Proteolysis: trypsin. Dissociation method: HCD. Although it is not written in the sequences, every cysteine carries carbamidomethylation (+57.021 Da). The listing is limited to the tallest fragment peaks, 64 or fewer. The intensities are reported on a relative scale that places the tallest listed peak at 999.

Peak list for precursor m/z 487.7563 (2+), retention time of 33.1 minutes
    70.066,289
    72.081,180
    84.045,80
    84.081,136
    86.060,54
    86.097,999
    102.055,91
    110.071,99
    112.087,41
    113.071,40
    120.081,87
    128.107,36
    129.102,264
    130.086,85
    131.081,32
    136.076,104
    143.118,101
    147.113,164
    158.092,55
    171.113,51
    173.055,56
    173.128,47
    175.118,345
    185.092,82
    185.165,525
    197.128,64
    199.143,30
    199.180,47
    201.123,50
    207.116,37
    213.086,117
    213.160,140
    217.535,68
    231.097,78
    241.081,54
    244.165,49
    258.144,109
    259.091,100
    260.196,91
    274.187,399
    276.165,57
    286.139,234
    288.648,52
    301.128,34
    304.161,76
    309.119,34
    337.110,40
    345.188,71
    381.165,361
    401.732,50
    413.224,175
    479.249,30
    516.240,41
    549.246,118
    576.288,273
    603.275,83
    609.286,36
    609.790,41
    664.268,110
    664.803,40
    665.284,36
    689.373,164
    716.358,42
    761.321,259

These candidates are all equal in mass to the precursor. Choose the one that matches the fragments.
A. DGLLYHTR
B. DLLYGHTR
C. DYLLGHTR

A - DGLLYHTR.

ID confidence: secure, 99%
Peak labels: immonium L/I = 86.097, immonium H = 110.071, immonium R-NH3 = 112.087, immonium Y = 136.076, y1-NH3 = 158.092, b2 = 173.055, y1 = 175.118, a3 = 258.144, y2 = 276.165, b3 = 286.139, y4++ = 288.648, y5++ = 345.188, y6++ = 401.732, y3 = 413.224, y4 = 576.288, y5 = 689.373